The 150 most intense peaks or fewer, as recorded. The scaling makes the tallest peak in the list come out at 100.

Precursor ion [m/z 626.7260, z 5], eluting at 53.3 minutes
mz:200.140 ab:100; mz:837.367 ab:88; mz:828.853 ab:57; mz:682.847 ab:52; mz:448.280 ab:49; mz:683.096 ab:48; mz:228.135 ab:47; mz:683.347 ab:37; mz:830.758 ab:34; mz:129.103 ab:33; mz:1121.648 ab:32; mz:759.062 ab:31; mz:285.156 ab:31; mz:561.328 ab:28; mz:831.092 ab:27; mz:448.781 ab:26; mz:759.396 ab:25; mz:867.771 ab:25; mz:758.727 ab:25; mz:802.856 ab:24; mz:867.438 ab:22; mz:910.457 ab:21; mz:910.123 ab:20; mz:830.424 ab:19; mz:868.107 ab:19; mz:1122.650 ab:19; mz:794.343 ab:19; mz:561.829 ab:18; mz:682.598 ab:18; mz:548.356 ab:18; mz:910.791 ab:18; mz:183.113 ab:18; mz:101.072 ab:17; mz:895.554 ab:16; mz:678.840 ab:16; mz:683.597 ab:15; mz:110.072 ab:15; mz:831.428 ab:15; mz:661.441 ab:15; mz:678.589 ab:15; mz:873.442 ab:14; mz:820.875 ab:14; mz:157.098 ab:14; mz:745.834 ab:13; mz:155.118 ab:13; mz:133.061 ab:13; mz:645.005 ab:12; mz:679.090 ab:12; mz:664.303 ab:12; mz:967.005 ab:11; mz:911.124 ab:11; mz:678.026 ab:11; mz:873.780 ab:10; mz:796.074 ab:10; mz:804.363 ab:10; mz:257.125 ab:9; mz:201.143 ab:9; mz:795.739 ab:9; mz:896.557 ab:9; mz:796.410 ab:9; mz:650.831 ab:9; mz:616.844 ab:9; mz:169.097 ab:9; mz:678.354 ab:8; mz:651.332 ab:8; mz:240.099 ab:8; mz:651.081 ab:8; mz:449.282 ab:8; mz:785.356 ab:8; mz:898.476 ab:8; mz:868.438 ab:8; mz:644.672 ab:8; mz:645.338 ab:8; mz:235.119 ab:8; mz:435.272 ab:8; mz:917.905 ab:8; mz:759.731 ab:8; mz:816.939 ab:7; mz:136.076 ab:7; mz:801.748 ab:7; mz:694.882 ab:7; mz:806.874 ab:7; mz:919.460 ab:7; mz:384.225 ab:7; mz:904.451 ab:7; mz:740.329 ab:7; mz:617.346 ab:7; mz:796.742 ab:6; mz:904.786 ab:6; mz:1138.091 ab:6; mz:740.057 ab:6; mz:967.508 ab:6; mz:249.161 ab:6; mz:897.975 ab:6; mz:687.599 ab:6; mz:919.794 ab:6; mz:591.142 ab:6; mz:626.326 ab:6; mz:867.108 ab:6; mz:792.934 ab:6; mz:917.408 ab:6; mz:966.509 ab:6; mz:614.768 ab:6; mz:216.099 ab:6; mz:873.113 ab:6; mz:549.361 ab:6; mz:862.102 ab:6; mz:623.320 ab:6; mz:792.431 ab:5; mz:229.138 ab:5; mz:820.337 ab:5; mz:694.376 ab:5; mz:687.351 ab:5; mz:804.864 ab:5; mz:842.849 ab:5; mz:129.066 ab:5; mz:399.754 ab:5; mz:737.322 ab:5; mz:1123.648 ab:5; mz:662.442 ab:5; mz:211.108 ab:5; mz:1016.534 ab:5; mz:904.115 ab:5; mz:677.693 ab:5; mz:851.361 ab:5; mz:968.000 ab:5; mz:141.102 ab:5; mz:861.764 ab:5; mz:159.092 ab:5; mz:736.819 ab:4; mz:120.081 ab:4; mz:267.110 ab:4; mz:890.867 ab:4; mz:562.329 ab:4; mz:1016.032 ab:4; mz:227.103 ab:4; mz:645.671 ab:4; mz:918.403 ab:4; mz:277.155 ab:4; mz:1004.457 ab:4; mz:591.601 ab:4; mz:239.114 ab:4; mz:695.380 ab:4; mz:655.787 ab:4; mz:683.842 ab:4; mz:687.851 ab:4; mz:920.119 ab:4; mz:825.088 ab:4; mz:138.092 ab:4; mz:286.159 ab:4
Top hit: NLGVQQSQGWVHYMIHEPEPHILLFR picked at isotope +1 (prob. 90%)
PTMs: none; Cleavages seen: 16 of 25; Observed mass: 3128.594 Da (M+1 peak)
Peak identities: y3 (435.272) | y4 (548.356) | y5 (661.441) | y6^2 (399.754) | y7 (895.554) | y7^2 (448.280) | y9 (1121.648) | y9^2 (561.328) | y11^2 (694.376) | y14^2 (897.975) | y15^2 (966.509) | y15^3 (644.672) | y16^2 (1016.032) | y16^3 (677.693) | y18^3 (758.727) | y20^3 (830.424) | y21^3 (873.113) | b2 (228.135) | b3 (285.156) | b4 (384.225) | y10-H2O^2 (616.844) | b2-NH3 (211.108) | b6-NH3 (623.320) | a2 (200.140) | imm(Q) (101.072) | imm(H) (110.072) | imm(F) (120.081) | imm(Y) (136.076) | imm(W) (159.092) | a2 M+1 (201.143) | b2 M+1 (229.138) | b3 M+1 (286.159) | y7^2 M+1 (448.781) | y7^2 M+2 (449.282) | y4 M+1 (549.361) | y9^2 M+1 (561.829) | y9^2 M+2 (562.329) | y10-H2O^2 M+1 (617.346) | y15^3 M+1 (645.005) | y15^3 M+2 (645.338) | y15^3 M+3 (645.671) | y5 M+1 (662.442) | y16^3 M+1 (678.026) | y11^2 M+1 (694.882) | y11^2 M+2 (695.380) | y18^3 M+1 (759.062) | y18^3 M+2 (759.396) | y18^3 M+3 (759.731) | y20^3 M+1 (830.758) | y20^3 M+2 (831.092) | y20^3 M+3 (831.428) | y21^3 M+1 (873.442) | y21^3 M+2 (873.780) | y7 M+1 (896.557) | y14^2 M+1 (898.476) | y15^2 M+1 (967.005) | y15^2 M+2 (967.508) | y16^2 M+1 (1016.534) | y9 M+1 (1122.650) | y9 M+2 (1123.648)

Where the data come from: The sample under study is from Homo sapiens. Conditions of this sample: strain: U2OS; material: cells; method: Q Exactive HF; fraction: F6. The proteins had been digested by trypsin. The experiment used HCD for fragmentation.